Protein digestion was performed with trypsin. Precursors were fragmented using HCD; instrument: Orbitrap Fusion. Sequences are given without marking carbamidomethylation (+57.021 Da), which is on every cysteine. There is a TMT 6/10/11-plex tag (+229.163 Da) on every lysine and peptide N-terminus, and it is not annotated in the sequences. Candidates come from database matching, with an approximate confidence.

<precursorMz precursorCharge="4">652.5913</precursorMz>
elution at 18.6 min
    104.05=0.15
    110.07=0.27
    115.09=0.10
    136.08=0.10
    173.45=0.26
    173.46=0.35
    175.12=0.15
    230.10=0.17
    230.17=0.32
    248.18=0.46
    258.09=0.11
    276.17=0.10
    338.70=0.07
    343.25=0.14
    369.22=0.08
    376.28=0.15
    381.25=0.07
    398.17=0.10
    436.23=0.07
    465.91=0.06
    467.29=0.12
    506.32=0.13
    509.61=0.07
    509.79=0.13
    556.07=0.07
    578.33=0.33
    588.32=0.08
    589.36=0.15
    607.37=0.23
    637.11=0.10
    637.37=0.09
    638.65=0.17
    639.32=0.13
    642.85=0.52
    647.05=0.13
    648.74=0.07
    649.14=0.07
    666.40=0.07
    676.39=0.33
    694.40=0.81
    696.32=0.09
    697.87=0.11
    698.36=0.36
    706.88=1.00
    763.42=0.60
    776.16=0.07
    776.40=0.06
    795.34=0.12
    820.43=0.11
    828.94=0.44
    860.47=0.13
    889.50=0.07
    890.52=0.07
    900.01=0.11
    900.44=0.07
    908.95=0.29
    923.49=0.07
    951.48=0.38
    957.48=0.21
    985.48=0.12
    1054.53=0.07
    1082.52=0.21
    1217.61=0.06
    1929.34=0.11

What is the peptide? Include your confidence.
1. IYTSPCMIQEHQETQKR 0.99

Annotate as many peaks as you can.
| m/z | ion |
|---|---|
| 175.12 | y1 |
| 381.25 | y4++ |
| 890.52 | y5 |
| 509.79 | y6++ |
| 578.33 | y7++ |
| 642.85 | y8++ |
| 706.88 | y9++ |
| 763.42 | y10++ |
| 828.94 | y11++ |
| 908.95 | y12++ |
| 957.48 | y13++ |
| 638.65 | y13+++ |
| 343.25 | b1 |
| 506.32 | b2 |
| 607.37 | b3 |
| 694.40 | b4 |
| 951.48 | b6 |
| 1082.52 | b7 |
| 697.87 | y9-H2O++ |
| 698.36 | y9-NH3++ |
| 820.43 | y11-NH3++ |
| 900.44 | y12-NH3++ |
| 589.36 | b3-H2O |
| 676.39 | b4-H2O |
| 666.40 | a4 |
| 923.49 | a6 |
| 1054.53 | a7 |
| 230.10 | internal PC-CO |
| 258.09 | internal PC |
| 104.05 | imm(M) |
| 110.07 | imm(H) |
| 136.08 | imm(Y) |
| 230.17 | cleaved tag |

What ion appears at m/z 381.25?
The ion at m/z 381.25 is y4++, corresponding to the last 4 residues (TQKR), charge 2+.

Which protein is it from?
Polyamine-modulated factor 1-binding protein 1 (PMFBP1, Q8TBY8), residues 225 to 241.

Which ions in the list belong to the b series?
b1, b2, b3, b4, b6 and b7.